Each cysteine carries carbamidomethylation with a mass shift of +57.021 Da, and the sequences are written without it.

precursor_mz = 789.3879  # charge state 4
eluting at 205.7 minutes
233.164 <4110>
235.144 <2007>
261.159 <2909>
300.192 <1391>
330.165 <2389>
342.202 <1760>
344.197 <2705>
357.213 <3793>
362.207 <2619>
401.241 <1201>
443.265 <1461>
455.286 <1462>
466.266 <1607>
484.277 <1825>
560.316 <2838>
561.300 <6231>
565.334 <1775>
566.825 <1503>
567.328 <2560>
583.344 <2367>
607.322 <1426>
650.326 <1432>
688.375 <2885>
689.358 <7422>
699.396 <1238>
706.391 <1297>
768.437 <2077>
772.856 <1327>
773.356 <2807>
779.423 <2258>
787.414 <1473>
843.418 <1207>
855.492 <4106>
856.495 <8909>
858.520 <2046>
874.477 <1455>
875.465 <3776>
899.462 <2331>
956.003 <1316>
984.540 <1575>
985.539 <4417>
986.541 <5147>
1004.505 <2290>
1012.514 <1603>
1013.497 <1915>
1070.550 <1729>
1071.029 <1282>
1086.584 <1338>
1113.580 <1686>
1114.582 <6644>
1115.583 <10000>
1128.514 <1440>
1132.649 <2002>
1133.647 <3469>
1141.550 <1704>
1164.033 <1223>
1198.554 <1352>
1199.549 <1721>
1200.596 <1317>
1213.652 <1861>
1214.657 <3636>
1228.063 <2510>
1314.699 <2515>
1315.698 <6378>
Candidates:
  SVITTVVGAADSASRFPSASDMESVQGSIQ[+0.9840]R: 60%
  SVITTVVGAADSASRFPSASDMESVQ[+0.9840]GSIQR: 25%
Peak labels, assuming the first: 561.300 y5 | 689.358 y6 | 875.465 y8 | 1004.505 y9 | 1128.514 y21 2+ | 1164.033 y22 2+ | 1199.549 y23 2+ | 1228.063 y24 2+ | 300.192 b3 | 401.241 b4 | 484.277 b5-H2O | 583.344 b6-H2O

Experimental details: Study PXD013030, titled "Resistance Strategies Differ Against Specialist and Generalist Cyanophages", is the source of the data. Sample conditions: organism: Synechococcus; treatment: uninfected. The peptides result from digestion with trypsin. For these measurements the instrument was Q Exactive and fragmentation was done by HCD.